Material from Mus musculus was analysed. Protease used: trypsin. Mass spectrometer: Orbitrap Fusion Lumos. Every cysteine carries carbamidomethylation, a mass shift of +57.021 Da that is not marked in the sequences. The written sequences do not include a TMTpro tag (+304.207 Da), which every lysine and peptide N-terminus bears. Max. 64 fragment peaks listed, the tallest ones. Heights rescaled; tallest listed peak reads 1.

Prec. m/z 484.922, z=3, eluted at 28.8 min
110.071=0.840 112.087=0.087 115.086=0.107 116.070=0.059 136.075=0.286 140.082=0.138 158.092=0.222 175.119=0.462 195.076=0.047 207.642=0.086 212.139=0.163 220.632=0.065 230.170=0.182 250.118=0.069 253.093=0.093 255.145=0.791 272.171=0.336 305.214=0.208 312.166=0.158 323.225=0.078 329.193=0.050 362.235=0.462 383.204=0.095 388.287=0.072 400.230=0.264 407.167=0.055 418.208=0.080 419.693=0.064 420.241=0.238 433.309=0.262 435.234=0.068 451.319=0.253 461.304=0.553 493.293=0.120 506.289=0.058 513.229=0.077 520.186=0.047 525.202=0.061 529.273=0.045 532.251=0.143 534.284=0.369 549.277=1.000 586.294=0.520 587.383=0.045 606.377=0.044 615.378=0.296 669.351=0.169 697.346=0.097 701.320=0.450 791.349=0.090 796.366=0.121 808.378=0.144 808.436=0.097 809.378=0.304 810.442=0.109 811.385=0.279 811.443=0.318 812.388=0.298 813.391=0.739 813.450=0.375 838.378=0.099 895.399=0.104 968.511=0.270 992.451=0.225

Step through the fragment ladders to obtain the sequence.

Precursor: m/z 484.922; charge: 3+; neutral mass: 1451.744 Da.

y series from the C-terminal end, starting value H2O + H+ (19.018):
y1 175.119: +156.101 = R
y2 272.171: +97.052 = P
y3 329.193: +57.022 = G
y4 400.230: +71.037 = A
y5 529.273: +129.043 = E
y6 586.294: +57.021 = G
y7 701.320: +115.026 = tentatively D
y8 838.378: +137.058 = H
y9 895.399: +57.021 = G
y10 992.451: +97.052 = P
Step from the last y ion to MH+: 460.30 = maybe R, or G + V, after taking off the terminal +304.21; order not shown

With a proton (1.007) as the starting point, the b ladder from the N-terminus reads:
b1 362.235: +361.228 = G with the terminal +304.21
b2 461.304: +99.069 = V
b4 615.378: +154.074 = maybe G + P; order not shown

From these steps alone: GVPGH[gap 115.026]GEAGPR.

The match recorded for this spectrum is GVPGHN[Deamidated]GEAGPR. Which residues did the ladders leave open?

115.026 = N[Deamidated] (calculated 115.027)
The peptide's calculated mass is 1451.744 Da.

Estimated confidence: almost certain, 99%
What each peak is:
175.119 → y1
272.171 → y2
329.193 → y3
400.230 → y4
529.273 → y5
586.294 → y6
701.320 → y7
838.378 → y8
419.693 → y8^2+
895.399 → y9
992.451 → y10
362.235 → b1
461.304 → b2
615.378 → b4
158.092 → y1-17
255.145 → y2-17
312.166 → y3-17
383.204 → y4-17
433.309 → a2
587.383 → a4
253.093 → int. HN[Deamidated]
407.167 → int. PGHN[Deamidated]
110.071 → H immonium
112.087 → R-17 immonium
305.214 → whole tag